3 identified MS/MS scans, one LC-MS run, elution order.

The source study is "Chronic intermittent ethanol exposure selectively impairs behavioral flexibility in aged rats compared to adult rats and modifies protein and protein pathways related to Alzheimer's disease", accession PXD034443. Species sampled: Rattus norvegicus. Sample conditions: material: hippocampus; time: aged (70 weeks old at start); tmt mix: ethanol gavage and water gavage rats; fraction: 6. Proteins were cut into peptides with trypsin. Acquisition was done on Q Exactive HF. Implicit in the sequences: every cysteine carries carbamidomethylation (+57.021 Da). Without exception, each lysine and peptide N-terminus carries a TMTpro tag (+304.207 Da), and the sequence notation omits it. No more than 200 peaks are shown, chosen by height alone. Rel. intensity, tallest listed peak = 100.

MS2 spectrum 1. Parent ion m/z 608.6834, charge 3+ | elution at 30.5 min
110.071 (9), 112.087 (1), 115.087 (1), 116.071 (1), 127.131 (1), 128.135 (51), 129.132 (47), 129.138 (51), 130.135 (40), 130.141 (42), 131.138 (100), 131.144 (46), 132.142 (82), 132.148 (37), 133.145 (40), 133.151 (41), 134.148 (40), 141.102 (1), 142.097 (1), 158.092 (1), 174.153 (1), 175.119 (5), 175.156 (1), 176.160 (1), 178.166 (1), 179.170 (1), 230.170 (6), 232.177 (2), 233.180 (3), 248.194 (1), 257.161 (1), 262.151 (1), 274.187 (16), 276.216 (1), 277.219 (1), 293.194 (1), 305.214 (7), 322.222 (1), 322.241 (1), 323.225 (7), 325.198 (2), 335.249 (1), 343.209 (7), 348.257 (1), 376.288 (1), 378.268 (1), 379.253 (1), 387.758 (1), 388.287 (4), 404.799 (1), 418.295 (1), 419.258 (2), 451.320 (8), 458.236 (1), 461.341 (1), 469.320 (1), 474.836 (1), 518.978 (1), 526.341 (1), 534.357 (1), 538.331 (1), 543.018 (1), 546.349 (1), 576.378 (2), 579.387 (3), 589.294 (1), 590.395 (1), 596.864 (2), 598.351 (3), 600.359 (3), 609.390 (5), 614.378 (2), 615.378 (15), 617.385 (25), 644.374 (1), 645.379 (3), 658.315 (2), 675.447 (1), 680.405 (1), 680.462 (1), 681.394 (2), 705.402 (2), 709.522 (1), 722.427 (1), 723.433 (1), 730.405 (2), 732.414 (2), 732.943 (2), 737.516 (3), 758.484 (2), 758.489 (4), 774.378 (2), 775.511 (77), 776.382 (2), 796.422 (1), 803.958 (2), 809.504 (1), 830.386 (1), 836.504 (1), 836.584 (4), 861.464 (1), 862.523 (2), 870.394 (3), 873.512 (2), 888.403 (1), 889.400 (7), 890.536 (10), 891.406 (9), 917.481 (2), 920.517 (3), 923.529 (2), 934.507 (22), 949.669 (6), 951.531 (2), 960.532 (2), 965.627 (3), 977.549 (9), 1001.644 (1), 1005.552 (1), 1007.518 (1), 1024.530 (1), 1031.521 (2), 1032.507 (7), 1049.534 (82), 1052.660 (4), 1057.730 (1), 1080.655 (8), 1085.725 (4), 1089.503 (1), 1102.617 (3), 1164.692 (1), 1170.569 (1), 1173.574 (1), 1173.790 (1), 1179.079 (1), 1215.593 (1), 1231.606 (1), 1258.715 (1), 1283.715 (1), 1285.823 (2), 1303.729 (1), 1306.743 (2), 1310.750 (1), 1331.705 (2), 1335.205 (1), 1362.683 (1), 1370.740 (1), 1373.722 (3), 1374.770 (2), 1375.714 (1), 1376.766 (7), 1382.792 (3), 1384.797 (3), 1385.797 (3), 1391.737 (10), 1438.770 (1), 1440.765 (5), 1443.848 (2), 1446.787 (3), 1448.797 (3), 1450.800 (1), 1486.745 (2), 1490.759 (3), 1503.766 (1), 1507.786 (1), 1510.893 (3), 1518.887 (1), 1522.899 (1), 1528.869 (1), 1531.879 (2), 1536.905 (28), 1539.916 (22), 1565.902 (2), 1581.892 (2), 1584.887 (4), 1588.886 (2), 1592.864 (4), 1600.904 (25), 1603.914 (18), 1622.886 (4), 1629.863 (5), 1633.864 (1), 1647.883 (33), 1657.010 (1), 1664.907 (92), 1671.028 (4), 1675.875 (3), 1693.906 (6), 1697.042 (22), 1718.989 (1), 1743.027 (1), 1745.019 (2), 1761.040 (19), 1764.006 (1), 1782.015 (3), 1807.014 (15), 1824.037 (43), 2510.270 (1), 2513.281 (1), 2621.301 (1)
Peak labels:
mz,ion
451.320,y1
775.511,y4
890.536,y5
1102.617,y7
1258.715,y8
419.258,b1
722.427,b3
934.507,b5
1049.534,b6
1373.722,b9
590.395,y2-NH3
758.484,y4-NH3
873.512,y5-NH3
705.402,b3-NH3
917.481,b5-NH3
1031.521,b6-H2O
1032.507,b6-NH3
538.331,a2
1824.037,parent
325.198,int. PAR
112.087,imm R-NH3
305.214,whole tag
127.131,reporter
128.135,reporter
129.132,reporter
129.138,reporter
130.135,reporter
130.141,reporter
131.138,reporter
131.144,reporter
132.142,reporter
132.148,reporter
133.145,reporter
133.151,reporter
134.148,reporter
723.433,b3 isotope
First choice: NFRPDDPARK
Reliability: confident
Other candidates: none in contention

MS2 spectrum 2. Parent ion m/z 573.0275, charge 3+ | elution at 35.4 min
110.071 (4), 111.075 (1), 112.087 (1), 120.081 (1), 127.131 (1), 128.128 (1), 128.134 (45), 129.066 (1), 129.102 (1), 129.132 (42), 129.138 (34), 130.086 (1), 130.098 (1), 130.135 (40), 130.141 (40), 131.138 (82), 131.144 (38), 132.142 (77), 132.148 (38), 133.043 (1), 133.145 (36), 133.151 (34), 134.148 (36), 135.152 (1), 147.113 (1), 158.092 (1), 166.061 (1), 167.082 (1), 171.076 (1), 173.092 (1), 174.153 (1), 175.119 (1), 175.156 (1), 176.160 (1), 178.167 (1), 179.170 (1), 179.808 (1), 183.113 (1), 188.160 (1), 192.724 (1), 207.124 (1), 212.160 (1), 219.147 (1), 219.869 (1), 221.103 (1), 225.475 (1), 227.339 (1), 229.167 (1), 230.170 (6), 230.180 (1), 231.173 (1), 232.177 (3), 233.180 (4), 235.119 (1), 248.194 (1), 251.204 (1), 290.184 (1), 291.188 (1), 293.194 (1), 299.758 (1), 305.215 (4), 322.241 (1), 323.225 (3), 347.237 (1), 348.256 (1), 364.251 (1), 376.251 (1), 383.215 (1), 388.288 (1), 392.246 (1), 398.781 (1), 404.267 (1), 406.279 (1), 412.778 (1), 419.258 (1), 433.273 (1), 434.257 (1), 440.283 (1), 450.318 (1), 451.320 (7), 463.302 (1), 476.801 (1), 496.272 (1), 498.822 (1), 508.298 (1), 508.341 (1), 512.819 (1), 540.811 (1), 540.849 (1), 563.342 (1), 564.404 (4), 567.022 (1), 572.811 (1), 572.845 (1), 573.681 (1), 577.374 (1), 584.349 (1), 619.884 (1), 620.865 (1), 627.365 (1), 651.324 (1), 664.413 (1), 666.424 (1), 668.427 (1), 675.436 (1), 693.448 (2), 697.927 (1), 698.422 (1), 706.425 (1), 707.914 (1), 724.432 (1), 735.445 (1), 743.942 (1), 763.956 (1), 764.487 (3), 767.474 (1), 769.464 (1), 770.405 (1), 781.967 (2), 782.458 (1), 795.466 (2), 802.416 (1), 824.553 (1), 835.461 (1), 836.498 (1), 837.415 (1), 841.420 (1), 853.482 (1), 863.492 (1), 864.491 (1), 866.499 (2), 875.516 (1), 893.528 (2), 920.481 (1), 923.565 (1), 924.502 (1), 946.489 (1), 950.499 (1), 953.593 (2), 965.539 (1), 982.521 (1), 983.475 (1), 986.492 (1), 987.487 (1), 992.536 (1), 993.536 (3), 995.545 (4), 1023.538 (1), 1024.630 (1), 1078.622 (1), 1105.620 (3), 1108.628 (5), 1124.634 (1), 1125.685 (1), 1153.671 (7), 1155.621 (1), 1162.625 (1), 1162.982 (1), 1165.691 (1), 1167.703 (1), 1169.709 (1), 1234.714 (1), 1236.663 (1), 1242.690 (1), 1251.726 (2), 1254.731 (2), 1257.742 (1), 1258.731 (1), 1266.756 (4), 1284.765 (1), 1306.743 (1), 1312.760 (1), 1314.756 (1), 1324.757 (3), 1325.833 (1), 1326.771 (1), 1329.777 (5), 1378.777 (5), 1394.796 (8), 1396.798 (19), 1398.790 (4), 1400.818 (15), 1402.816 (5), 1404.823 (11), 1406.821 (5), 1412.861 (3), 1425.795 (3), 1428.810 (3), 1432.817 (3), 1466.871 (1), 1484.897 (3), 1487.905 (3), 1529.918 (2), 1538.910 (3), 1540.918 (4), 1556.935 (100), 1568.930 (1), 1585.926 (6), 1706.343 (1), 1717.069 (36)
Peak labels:
mz,ion
451.320,y1
564.404,y2
693.448,y3
764.487,y4
893.528,y5
1325.833,y6
392.246,b1
824.553,b2
412.778,b2^2
953.593,b3
1024.630,b4
512.819,b4^2
1153.671,b5
1266.756,b6
675.436,y3-H2O
875.516,y5-H2O
404.267,b2-NH3^2
364.251,a1
567.022,parent-H2O^3
1717.069,parent
305.215,whole tag
127.131,reporter
128.128,reporter
128.134,reporter
129.132,reporter
129.138,reporter
130.135,reporter
130.141,reporter
131.138,reporter
131.144,reporter
132.142,reporter
132.148,reporter
133.145,reporter
133.151,reporter
134.148,reporter
135.152,reporter
First choice: SKEAEIK
Reliability: probable
Other candidates: none in contention

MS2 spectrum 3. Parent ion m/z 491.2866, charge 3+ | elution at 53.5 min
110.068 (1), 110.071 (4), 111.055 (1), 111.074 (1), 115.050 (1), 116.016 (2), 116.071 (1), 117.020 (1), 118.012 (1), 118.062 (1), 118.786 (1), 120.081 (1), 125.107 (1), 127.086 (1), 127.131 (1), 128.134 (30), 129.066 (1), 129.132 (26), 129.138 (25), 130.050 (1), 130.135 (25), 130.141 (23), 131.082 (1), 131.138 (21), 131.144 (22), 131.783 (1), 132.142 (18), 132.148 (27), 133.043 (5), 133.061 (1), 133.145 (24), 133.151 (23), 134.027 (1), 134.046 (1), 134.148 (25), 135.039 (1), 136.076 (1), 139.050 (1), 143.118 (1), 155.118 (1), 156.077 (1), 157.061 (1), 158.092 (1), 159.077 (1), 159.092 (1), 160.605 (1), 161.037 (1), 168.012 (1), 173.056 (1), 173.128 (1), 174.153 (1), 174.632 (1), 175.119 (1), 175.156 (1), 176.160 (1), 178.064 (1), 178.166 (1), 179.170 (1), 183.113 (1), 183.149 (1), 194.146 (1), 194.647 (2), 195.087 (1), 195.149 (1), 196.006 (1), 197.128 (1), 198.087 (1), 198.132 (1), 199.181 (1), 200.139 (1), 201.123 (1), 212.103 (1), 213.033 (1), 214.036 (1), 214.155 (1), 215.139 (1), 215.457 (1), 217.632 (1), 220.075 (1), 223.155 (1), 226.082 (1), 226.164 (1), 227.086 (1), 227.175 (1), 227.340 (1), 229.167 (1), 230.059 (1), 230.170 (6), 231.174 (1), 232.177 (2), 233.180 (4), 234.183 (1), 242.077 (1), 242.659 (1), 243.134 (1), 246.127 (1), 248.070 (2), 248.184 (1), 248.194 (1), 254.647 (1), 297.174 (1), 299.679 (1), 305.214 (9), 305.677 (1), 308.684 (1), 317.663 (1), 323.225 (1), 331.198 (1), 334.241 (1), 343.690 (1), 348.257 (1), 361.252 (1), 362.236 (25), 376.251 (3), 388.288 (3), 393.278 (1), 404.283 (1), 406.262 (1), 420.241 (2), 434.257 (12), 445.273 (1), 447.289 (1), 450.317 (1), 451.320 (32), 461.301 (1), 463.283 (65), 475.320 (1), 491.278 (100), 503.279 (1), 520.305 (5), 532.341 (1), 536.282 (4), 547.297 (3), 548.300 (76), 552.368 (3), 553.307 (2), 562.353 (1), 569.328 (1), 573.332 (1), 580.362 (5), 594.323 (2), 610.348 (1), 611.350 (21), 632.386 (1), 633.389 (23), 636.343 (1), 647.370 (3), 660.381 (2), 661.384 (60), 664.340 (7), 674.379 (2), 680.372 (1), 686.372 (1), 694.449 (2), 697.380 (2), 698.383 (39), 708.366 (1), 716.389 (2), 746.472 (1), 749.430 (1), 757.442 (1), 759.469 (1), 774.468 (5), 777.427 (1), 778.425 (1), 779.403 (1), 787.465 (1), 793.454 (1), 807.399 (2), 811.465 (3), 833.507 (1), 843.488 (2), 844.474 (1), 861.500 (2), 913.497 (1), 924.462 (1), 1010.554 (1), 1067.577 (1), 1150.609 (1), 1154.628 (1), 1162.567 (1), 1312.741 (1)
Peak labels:
mz,ion
451.320,y1
226.164,y1^2
611.350,y2
698.383,y3
811.465,y4
434.257,b1
548.300,b2
661.384,b3
774.468,b4
861.500,b5
594.323,y2-NH3
680.372,y3-H2O
793.454,y4-H2O
757.442,b4-NH3
843.488,b5-H2O
844.474,b5-NH3
406.262,a1
520.305,a2
633.389,a3
746.472,a4
833.507,a5
173.128,int. LS-CO
183.113,int. LS-H2O
199.181,int. LL-CO
201.123,int. LS
220.075,int. SC-CO
227.175,int. LL
230.059,int. SC-H2O
248.070,int. SC
133.043,imm C(cam)
305.214,whole tag
127.131,reporter
128.134,reporter
129.132,reporter
129.138,reporter
130.135,reporter
130.141,reporter
131.138,reporter
131.144,reporter
132.142,reporter
132.148,reporter
133.145,reporter
133.151,reporter
134.148,reporter
First choice: ENLLSCK
Reliability: confident
Other candidates: none in contention